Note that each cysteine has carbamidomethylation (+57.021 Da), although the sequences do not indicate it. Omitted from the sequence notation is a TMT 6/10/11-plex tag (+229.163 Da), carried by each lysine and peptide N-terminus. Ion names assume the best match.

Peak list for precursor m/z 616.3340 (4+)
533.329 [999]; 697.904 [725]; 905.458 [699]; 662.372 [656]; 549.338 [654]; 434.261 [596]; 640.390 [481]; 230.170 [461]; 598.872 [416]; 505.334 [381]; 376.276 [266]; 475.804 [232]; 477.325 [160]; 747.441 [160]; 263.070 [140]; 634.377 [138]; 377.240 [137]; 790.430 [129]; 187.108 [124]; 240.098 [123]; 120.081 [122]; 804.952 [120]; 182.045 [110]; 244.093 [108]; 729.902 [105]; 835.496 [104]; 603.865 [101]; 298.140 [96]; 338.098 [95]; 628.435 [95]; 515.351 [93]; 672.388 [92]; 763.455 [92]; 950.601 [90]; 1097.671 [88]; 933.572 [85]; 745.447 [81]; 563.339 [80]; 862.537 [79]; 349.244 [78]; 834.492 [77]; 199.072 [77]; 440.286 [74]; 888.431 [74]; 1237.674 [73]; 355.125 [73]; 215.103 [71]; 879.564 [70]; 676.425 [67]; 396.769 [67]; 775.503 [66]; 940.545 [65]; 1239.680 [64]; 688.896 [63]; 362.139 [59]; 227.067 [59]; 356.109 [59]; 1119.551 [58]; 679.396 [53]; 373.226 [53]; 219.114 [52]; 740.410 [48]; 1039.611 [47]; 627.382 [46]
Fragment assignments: {"y1 +K": 376.276, "y4++ +FIR": 396.769, "y5 +S": 879.564, "y5++": 440.286, "y6 +A": 950.601, "y6++": 475.804, "y7 +F": 1097.671, "y7++": 549.338, "y8++ +V": 598.872, "y9++ +M(+15.99)": 672.388, "y10++ +D": 729.902, "b1 +F": 377.240, "b2 +G": 434.261, "b3 +V": 533.329, "b4 +E": 662.372, "b5 +Q": 790.430, "b6 +D": 905.458, "b8 +VD": 1119.551, "y2-NH3": 515.351, "y3-NH3": 628.435, "y4-NH3": 775.503, "y5-NH3": 862.537, "y6-NH3": 933.572, "y10-CH4SO++": 697.904, "b6-NH3": 888.431, "a1": 349.244, "a3": 505.334, "a4": 634.377, "DV-CO internal": 187.108, "DV internal": 215.103, "FA internal": 219.114, "QD internal": 244.093, "DM(+15.99) internal": 263.070, "VDM(+15.99) internal": 362.139, "immonium F": 120.081, "tag ion": 230.170}
Leading candidate: FGVEQDVDM(+15.99)VFASFIRK (99%)
Modifications: oxidation on M9; Matched intensity: 75%; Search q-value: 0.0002; Protein: Pyruvate kinase PKM (PKM, P14618); Location: 231-247; Species: Homo sapiens; Measured neutral mass: 2461.307 Da
Likely also present: VSFLSALEEYTK, 3+, precursor 615.69. Ions: y2 477.325, b3 563.339, y3 640.390, b4 676.425, b5 763.455, b6 834.492

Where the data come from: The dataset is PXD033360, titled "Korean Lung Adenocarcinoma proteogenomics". This sample is of Homo sapiens origin. Digestion: trypsin. Measured on Q Exactive (HCD).